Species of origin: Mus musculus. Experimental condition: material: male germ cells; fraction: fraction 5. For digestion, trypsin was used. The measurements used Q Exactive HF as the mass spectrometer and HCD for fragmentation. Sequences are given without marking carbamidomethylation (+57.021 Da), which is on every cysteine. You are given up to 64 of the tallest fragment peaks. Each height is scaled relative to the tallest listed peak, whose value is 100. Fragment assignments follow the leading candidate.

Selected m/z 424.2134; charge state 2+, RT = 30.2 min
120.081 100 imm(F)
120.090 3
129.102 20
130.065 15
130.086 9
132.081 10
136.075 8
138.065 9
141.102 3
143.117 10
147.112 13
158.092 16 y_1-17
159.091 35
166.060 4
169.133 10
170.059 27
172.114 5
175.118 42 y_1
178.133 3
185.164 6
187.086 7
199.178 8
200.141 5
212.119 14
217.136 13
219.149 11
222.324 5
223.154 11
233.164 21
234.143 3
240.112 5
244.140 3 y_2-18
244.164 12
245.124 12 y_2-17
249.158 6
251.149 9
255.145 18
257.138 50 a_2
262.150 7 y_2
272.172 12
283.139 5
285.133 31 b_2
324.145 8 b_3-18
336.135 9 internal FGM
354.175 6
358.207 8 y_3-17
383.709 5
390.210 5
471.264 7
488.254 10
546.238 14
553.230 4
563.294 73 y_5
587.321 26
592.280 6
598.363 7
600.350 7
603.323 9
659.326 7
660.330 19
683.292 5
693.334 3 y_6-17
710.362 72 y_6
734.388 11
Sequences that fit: {"HFGMLSR": 0.98}
Modifications: none | Elemental formula: C37H58N12O9S | Calculated monoisotopic mass: 846.4170 Da | Error: -5.7 ppm | Explained intensity: 46% | Bonds covered: 4 of 6 | Protein match: Hsp90 co-chaperone Cdc37-like 1 (Cdc37l1, Q9CZP7) | Protein positions: 167-173 | Organism: Mus musculus | Order not fixed by the main ion series: G3-L5